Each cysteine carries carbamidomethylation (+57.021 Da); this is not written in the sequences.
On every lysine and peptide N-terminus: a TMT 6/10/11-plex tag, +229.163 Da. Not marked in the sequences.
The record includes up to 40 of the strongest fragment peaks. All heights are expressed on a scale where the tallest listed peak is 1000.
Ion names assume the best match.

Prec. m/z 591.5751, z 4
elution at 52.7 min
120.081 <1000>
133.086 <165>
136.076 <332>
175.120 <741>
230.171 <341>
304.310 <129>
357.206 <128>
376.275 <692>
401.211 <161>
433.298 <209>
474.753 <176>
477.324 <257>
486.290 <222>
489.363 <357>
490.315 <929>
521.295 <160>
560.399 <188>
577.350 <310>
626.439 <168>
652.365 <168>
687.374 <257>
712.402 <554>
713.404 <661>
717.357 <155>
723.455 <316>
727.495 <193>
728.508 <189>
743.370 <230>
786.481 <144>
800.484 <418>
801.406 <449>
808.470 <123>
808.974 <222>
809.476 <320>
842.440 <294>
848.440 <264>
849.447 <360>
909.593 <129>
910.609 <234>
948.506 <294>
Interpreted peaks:
120.081,Imm-F
230.171,whole tag
376.275,y1
433.298,y2
486.290,b3
490.315,y3
743.370,b5
842.440,b6
Plausible peptides:
* ANAPCVIFIDELDSVGGK, strong
Modified residues: only the fixed ones; Monoisotopic mass: 2362.2608 Da; Backbone bonds with an ion: 6 of 17; Species: Rattus norvegicus; Order not fixed by the main ion series: A1-A3, P4-C5, I7-V15

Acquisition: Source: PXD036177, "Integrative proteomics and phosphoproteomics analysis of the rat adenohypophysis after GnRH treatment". Sample from Rattus norvegicus. Digestion: trypsin. Tandem mass spectra were obtained on Q Exactive HF by means of HCD fragmentation.